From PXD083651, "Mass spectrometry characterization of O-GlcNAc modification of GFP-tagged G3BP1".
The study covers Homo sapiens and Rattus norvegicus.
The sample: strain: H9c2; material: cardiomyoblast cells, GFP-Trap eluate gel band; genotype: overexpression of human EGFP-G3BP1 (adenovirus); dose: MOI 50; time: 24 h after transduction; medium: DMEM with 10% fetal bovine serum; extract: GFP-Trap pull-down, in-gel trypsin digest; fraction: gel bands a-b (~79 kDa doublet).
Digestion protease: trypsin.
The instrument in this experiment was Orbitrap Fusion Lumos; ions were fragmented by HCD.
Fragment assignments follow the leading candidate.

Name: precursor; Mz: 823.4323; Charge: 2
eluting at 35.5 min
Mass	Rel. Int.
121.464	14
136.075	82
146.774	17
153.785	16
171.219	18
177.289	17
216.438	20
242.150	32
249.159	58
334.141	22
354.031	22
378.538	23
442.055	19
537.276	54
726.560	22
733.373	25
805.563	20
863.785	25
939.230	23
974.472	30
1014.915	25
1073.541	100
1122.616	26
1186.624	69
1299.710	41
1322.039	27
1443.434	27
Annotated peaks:
733.373: b6
974.472: b9 +PSG
1073.541: b10 +V
537.276: b10(2+)
1186.624: b11 +I
1299.710: b12 +L
Interpretation: RTM[+15.9949]IQSPSGVILQEA
P(correct): 0.85
Next best: anything else (prob. 0.15)
Modified residues: oxidation on M3; Explained intensity: 36%; Bonds covered: 5 of 14; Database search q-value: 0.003; Source protein: Desmoplakin (DSP, P15924); Protein's organism: Homo sapiens; Order taken from the database: R1-S6, P7-G9, Q13-A15